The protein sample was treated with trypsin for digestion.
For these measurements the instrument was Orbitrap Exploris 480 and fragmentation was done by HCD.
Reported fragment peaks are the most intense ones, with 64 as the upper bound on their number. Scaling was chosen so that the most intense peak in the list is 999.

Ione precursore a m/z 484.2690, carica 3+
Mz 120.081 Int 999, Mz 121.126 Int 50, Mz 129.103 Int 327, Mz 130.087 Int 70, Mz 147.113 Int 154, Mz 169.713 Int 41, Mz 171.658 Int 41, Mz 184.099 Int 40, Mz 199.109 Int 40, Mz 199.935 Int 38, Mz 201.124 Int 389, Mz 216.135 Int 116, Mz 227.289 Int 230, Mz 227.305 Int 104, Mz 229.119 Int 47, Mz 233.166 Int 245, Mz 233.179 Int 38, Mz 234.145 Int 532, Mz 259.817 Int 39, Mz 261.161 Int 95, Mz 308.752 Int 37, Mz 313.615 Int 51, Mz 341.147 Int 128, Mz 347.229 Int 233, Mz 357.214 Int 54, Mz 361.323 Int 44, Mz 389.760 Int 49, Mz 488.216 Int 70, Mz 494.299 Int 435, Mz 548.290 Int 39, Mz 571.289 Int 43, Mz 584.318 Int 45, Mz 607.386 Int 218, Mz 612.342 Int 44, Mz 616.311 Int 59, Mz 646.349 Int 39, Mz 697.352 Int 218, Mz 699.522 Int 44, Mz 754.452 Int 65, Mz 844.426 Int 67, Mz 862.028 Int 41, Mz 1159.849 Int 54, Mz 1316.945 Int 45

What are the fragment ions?
147.11 = y1, 234.15 = y2, 347.23 = y3, 494.30 = y4, 607.39 = y5, 754.45 = y6, 229.12 = b2, 357.21 = b3, 697.35 = b6, 844.43 = b7, 129.10 = y1-H2O, 130.09 = y1-NH3, 216.14 = y2-H2O, 201.12 = a2, 233.17 = int FL-CO, 261.16 = int FL, 341.15 = int PEN, 488.22 = int PENF, 120.08 = imm. F

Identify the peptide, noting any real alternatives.
  DLKPENFLFLSK (very strong)